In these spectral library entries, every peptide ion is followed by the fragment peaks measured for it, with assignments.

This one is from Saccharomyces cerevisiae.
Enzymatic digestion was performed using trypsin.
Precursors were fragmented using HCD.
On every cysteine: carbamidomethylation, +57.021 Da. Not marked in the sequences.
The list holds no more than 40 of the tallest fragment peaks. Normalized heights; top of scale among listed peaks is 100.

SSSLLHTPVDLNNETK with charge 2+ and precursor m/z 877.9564
110.072   13 H immonium
129.103   9 y1-H2O
147.114   10 y1
173.510   9
239.116   16 internal HT
244.095   17 b3-H2O
248.162   22 y2
262.106   8 b3
352.201   6 internal LHT
357.180   26 b4-H2O
375.191   17 b4
460.281   6 a5
470.265   6 b5-H2O
488.276   10 b5
491.251   7 y4
597.340   16
605.294   9 y5
607.325   7 b6-H2O
625.328   40
625.818   7
634.323   16 y11 2+
681.859   7 y12-H2O 2+
682.359   8 y12-H2O 2+ iso1
698.388   7 a7
708.374   13 b7-H2O
718.379   25 y6
726.384   52 b7
833.407   13 y7
859.945   6
860.442   8
868.951   57 prec-H2O 2+
922.506   7 b9
1012.504   8 y9-NH3
1029.529   100 y9
1037.533   11 b10
1130.577   45 y10
1249.627   7 y11-H2O
1267.637   38 y11
1380.721   8 y12
1507.749   7 b14
Est. probability: 99%